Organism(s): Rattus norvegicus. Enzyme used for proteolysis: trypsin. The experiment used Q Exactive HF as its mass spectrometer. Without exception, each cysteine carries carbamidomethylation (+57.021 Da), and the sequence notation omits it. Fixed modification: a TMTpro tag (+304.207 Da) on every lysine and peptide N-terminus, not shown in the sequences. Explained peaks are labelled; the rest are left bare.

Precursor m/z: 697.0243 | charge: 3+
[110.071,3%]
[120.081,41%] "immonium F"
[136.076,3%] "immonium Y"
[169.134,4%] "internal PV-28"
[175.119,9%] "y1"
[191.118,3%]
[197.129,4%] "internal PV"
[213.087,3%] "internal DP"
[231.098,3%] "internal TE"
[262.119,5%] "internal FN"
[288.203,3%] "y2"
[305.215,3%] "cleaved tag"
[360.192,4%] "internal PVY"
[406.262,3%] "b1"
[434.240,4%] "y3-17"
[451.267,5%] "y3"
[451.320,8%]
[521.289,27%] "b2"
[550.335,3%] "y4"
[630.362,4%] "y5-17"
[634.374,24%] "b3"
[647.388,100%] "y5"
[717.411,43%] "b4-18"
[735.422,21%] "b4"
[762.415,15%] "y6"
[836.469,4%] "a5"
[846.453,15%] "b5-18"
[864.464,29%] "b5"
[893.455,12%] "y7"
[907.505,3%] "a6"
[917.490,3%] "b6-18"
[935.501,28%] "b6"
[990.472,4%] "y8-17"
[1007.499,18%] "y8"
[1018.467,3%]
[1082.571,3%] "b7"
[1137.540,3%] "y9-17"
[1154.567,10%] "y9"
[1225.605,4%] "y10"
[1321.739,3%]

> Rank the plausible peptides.
* TDLTEAFNMDPVYLR, probability 99%

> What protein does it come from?
Aromatic-L-amino-acid decarboxylase (Ddc, P14173), residues 320 to 334 (other genes whose proteins hold it: 1).

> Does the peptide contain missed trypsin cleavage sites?
No site was missed.